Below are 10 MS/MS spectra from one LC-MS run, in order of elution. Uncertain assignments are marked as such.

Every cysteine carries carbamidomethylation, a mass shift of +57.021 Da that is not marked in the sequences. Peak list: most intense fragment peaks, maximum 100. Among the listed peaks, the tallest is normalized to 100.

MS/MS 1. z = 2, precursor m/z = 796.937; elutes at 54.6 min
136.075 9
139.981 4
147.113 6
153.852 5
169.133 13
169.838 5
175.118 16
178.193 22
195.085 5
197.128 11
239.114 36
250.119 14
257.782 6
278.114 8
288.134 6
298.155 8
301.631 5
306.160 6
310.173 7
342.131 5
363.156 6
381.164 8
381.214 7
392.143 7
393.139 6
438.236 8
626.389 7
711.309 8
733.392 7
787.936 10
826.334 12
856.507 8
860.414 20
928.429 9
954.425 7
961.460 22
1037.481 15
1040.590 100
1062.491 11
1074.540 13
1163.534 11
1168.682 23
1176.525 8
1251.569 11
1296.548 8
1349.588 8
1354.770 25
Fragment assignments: 175.12 [y1 +R]; 856.51 [y7]; 1040.59 [y9 +PS]; 1168.68 [y10 +K]; 1354.77 [y11 +W]; 239.11 [b2 +HT]; 787.94 [prec-H2O++]
Putative peptide: HTWKPSPLIVMQR [good, 90%]
Share of listed intensity explained: 37%
Species: Homo sapiens

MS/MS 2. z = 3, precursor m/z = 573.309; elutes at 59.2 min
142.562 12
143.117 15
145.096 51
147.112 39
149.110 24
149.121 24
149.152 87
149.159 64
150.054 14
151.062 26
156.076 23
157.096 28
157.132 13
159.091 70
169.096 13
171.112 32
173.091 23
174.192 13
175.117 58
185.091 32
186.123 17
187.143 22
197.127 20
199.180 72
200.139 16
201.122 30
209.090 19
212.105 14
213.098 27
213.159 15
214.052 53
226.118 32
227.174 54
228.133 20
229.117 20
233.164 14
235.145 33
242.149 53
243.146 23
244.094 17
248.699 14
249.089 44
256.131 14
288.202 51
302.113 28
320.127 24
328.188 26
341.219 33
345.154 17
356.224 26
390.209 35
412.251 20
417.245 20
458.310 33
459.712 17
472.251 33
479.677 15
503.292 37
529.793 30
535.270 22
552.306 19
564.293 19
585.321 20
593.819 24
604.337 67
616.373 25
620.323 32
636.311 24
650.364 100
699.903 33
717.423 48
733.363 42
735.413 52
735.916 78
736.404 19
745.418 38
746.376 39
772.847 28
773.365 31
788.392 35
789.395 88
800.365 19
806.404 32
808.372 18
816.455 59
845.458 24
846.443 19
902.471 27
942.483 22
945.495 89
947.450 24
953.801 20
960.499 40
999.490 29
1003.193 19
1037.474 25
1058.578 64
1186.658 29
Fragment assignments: 175.12 [y1 +R]; 288.20 [y2 +L]; 417.25 [y3 +E]; 616.37 [y5 +KA]; 745.42 [y6 +E]; 816.46 [y7 +A]; 945.50 [y8 +E]; 1058.58 [y9 +I]; 529.79 [y9++]; 593.82 [y10++ +Q]; 650.36 [y11++ +L]; 699.90 [y12++ +V]; 735.41 [y13++ +A]; 249.09 [b2 +TM[Oxidation]]; 320.13 [b3 +A]; 902.47 [b8]; 185.09 [b2-CH4SO]; 302.11 [b3-H2O]; 341.22 [VLQ internal]; 412.25 [AVLQ internal]; 735.92 [y13++ isotope]
Putative peptide: TM[Oxidation]AVLQIEAEKAELR [firm, 99%]
Share of listed intensity explained: 29%
Species: Homo sapiens

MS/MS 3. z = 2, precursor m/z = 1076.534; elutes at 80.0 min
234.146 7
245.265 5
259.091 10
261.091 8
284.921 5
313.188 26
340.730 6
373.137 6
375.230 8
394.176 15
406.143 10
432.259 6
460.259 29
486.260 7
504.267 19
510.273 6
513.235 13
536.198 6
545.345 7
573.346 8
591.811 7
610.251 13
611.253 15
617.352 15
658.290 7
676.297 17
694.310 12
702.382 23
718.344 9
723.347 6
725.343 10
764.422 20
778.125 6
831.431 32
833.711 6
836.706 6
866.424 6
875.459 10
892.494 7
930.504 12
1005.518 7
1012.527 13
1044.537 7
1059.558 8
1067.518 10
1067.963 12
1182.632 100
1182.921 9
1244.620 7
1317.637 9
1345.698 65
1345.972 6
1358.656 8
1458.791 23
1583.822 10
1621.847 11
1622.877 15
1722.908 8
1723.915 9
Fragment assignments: 1182.63 [y12]; 1345.70 [y13 +Y]; 1458.79 [y14 +I]; 1621.85 [y15 +Y]; 1722.91 [y16 +T]; 694.31 [b7]; 1067.52 [b10 +IYP]; 725.34 [b14++]; 513.24 [b6-H2O]; 676.30 [b7-H2O]; 1723.92 [y16 isotope]
Putative peptide: DGSGLTYIYPGTSHVTLGGTR [good, 90%]
Share of listed intensity explained: 35%
Species: Homo sapiens

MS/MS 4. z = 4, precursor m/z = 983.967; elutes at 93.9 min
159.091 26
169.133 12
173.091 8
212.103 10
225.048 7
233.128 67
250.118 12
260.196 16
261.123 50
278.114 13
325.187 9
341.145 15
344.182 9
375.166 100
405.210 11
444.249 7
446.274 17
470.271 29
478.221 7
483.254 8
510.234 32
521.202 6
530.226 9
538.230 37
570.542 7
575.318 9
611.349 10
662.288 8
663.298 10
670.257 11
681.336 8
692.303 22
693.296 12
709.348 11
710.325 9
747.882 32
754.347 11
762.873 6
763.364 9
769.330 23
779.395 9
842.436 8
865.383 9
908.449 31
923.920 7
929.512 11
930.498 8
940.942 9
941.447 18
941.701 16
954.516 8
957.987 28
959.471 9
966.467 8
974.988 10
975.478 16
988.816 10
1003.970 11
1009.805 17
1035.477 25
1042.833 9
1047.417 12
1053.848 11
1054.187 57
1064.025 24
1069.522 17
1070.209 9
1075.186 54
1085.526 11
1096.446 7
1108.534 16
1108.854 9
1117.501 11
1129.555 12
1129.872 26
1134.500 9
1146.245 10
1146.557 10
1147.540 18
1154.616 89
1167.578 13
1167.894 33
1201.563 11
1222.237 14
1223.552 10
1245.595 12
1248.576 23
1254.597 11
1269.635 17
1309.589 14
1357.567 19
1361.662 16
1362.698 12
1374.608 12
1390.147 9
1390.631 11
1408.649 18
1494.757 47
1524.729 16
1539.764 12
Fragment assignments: 260.20 [y2 +LK]; 446.27 [y3 +W]; 575.32 [y4 +E]; 929.51 [y8]; 1154.62 [y10 +PQ]; 1269.64 [y11 +D]; 1494.76 [y13 +PQ]; 747.88 [y13++]; 908.45 [y16++ +PSH]; 957.99 [y17++ +V]; 1064.03 [y19++ +PD]; 1009.81 [y27+++]; 1042.83 [y28+++ +V]; 1075.19 [y29+++ +P]; 1129.56 [y30+++ +Y]; 940.94 [y33++++ +PYN]; 173.09 [b2 +AT]; 710.33 [b6]; 1390.15 [b25++]; 530.23 [b5-NH3]; 692.30 [b6-H2O]; 693.30 [b6-NH3]; 1085.53 [b10-NH3]; 341.15 [PQD internal]; 375.17 [PYN internal]; 538.23 [PYNY internal]; 662.29 [PSHPQD internal]; 159.09 [immonium W]
Putative peptide: ATPYNYPVPVRDDGNM[Oxidation]PDVPSHPQDPQGPSLEWLK [good, 90%]
Share of listed intensity explained: 40%
Species: Homo sapiens

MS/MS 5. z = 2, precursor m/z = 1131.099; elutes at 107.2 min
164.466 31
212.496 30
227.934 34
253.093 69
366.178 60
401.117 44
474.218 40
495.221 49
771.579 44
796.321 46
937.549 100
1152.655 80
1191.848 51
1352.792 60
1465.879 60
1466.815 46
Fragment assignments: 937.55 [y8]; 1352.79 [y12]; 1465.88 [y13 +L]; 253.09 [b2 +DH]; 366.18 [b3 +L]; 495.22 [b4 +E]; 796.32 [b6 +WD]
Putative peptide: DHLEWDLTVSKPLNVELPR [good, 90%]
Share of listed intensity explained: 53%
Species: Homo sapiens

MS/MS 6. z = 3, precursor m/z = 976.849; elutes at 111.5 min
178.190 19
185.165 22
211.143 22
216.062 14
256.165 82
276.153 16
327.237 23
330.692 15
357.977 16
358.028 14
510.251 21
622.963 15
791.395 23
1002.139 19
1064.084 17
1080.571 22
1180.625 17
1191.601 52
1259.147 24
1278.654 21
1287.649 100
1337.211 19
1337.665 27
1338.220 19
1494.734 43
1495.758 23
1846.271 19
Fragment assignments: 276.15 [y2 +EK]; 510.25 [y4 +AY]; 1494.73 [y13]; 1064.08 [y19++]; 1259.15 [y23++]; 1287.65 [y24++ +G]; 1337.21 [y25++ +V]; 256.17 [b3 +AAL]; 1278.65 [y24-H2O++]; 211.14 [LP internal]
Putative peptide: AALVGGTTMIIGHVLPDKETSLVDAYEK [good, 90%]
Share of listed intensity explained: 50%
Species: Homo sapiens

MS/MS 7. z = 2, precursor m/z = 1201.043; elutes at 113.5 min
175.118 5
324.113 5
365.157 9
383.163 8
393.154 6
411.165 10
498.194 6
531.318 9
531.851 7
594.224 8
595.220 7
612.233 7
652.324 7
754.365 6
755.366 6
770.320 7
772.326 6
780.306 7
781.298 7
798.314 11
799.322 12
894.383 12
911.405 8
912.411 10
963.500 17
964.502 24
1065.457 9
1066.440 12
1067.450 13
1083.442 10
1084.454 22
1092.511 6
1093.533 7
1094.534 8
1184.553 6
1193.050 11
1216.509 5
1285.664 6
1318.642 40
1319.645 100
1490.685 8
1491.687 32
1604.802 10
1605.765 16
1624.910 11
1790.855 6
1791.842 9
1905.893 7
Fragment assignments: 175.12 [y1 +R]; 652.32 [y5]; 963.50 [y8 +PLT]; 1318.64 [y11 +PEE]; 1490.69 [y13 +GD]; 411.17 [b4]; 498.19 [b5 +S]; 612.23 [b6 +N]; 798.31 [b7 +W]; 911.41 [b8 +L]; 1083.44 [b10 +GD]; 393.15 [b4-H2O]; 594.22 [b6-H2O]; 595.22 [b6-NH3]; 780.31 [b7-H2O]; 781.30 [b7-NH3]; 894.38 [b8-NH3]; 1065.46 [b10-H2O]; 1066.44 [b10-NH3]; 383.16 [a4]; 770.32 [a7]; 1067.45 [b10-NH3 isotope]
Putative peptide: ESGHSNWLGDPEEPLTGFSWR [good, 90%]
Share of listed intensity explained: 39%
Species: Homo sapiens

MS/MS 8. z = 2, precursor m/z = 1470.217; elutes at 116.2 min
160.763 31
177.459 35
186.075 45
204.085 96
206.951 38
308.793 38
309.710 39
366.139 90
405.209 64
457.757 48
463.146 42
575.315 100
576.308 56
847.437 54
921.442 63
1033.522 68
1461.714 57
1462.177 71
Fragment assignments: 405.21 [y4]; 575.32 [y6 +GL]; 921.44 [y9 +SCV]; 847.44 [b7]; 1033.52 [b8 +W]; 1461.71 [prec-NH3++]
Putative peptide: VPVLDHWWQTETGSPITASCVGLGNSK [tentative, 60%]

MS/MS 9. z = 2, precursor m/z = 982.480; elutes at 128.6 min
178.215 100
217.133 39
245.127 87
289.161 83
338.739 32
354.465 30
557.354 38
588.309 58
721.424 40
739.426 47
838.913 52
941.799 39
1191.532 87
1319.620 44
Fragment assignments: 289.16 [y2 +NR]; 588.31 [y5 +AID]; 1191.53 [y10]; 1319.62 [y11 +K]; 838.91 [y14++ +PFI]; 217.13 [PF-CO internal]; 245.13 [PF internal]
Putative peptide: WTPFIKDIMEDAIDNR [good, 90%]
Share of listed intensity explained: 58%
Species: Homo sapiens

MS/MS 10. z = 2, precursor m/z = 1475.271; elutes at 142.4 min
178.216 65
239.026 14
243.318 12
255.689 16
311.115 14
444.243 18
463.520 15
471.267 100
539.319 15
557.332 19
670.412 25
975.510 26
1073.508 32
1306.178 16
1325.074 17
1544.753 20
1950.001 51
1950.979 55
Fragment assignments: 471.27 [y4]; 1073.51 [y10]; 1950.00 [y18]; 975.51 [y18++]; 557.33 [b6]; 670.41 [b7 +L]; 539.32 [b6-H2O]
Putative peptide: LSTAIALIGCPPLVLLDEPTTGMDPQAR [tentative, 60%]

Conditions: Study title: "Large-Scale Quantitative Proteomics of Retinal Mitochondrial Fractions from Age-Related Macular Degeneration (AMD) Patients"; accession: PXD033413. Source species: Homo sapiens. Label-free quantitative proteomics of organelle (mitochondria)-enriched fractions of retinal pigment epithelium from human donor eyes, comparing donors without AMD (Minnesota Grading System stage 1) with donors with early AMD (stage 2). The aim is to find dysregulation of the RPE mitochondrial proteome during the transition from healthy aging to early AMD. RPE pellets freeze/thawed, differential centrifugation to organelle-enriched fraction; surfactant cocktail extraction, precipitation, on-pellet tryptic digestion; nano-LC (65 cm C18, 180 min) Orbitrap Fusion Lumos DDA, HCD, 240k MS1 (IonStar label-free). Sample details: material: retinal pigment epithelium, organelle-enriched fraction; clinical group: early AMD (Minnesota Grading System stage 2). Proteolysis was carried out with trypsin. Spectrometer: Orbitrap Fusion Lumos.